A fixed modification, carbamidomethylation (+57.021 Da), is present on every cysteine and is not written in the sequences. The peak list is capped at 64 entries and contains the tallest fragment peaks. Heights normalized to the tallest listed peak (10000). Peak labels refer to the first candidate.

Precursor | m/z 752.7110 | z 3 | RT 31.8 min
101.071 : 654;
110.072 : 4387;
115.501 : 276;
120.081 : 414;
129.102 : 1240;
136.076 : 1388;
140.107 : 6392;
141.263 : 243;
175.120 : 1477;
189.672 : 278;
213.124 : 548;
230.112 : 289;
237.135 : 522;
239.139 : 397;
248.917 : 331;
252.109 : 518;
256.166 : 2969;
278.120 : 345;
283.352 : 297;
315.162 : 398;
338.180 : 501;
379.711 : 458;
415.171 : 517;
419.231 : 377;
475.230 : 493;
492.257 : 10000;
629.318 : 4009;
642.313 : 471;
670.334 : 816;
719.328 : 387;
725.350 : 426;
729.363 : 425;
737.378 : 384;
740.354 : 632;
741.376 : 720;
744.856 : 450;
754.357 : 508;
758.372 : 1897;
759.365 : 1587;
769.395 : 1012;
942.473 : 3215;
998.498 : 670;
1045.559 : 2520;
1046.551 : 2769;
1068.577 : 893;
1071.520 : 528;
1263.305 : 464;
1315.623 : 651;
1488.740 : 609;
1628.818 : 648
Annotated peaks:
ion	m/z
y1	175.120
y2	338.180
y4	492.257
y5	629.318
y5++	315.162
y7	942.473
b2	256.166
b3	419.231
b5	670.334
b6	769.395
b8	998.498
y4-NH3	475.230
y6-H2O	740.354
b2-NH3	239.139
b12-NH3++	741.376
int QT	230.112
int HV	237.135
int NH	252.109
int YNH	415.171
Imm-Q	101.071
Imm-H	110.072
Imm-Y	136.076
Call: AK[+56.0262]YNHVQTSTQK[+56.0262]EHPGYR
Probability: 90%
Other contenders: none found
Mods: propionylation on K2 and propionylation on K12; Theoretical neutral mass: 2255.1083 Da; Matched intensity: 58%; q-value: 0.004; Measured neutral mass: 2255.111 Da; Stretches of unproven order: A1-K2, N4-H5, Q7-T8, S9-Q11, K12-E13, P15-G16

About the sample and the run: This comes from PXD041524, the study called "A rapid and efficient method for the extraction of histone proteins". Taxon: Saccharomyces cerevisiae. The proteins underwent trypsin digestion. The instrument was Q Exactive HF.